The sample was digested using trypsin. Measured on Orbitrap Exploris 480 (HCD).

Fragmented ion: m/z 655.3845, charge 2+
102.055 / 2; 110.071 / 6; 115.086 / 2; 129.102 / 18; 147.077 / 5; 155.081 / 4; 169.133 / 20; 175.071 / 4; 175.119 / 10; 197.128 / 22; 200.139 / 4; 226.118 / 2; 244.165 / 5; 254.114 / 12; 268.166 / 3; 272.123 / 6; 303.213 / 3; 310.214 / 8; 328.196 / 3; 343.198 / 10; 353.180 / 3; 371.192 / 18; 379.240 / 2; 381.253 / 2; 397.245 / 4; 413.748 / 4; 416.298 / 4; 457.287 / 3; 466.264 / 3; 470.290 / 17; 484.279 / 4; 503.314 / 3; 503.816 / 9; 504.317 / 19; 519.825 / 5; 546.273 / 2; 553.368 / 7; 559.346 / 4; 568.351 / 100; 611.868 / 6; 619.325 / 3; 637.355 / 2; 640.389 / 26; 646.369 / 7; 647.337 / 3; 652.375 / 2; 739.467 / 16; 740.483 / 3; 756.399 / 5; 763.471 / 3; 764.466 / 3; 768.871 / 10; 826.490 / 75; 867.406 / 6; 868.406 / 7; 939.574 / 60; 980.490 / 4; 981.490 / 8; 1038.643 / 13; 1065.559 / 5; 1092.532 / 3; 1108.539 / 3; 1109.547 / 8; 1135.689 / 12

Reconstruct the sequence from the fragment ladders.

From precursor m/z 655.3845 and charge 2+, the neutral mass comes to 1308.754 Da.

y series, read from the C-terminus, starting from water plus a proton (19.018):
y1 175.119: +156.101 = R
y2 303.213: +128.094 = K
y3 416.298: +113.085 = L/I
y5 640.389: +224.091 = tentatively H + S, order unknown
y7 826.490: +186.101 = tentatively S + V, order unknown
y8 939.574: +113.084 = L/I
y9 1038.643: +99.069 = V
y10 1135.689: +97.046 = P
Between the last y ion and the whole peptide (MH+): 174.07 = a gap consistent with S + S

b ladder as read from the N-terminus, with a proton (1.007) as the base:
b2 175.071: +174.064 = tentatively A + C, or S + S, order unknown
b3 272.123: +97.052 = P
b4 371.192: +99.069 = V
b5 484.279: +113.087 = L/I

Reading, N- to C-terminus: [gap 174.064]PVL[gap 186.101][gap 224.091]LKR (unresolved stretches are given as masses). Mass does not tell L from I, so L stands for either.

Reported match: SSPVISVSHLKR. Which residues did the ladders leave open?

- SS: calculated 174.064, observed 174.064
- SV: calculated 186.100, observed 186.101
- SH: calculated 224.091, observed 224.091
Peptide mass: 1308.751 Da (calculated).

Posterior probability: 0.99
Fragment assignments:
y1 175.119
y2 303.213
y3 416.298
y5 640.389
y7 826.490
y7++ 413.748
y8 939.574
y8++ 470.290
y9 1038.643
y9++ 519.825
y10 1135.689
y10++ 568.351
y11++ 611.868
b2 175.071
b3 272.123
b4 371.192
b5 484.279
y10-H2O++ 559.346
b3-H2O 254.114
b4-H2O 353.180
b5-H2O 466.264
a2 147.077
a4 343.198
int(PV-CO) 169.133
int(PV) 197.128
int(PVI) 310.214
int(SPVI) 397.245
immonium H 110.071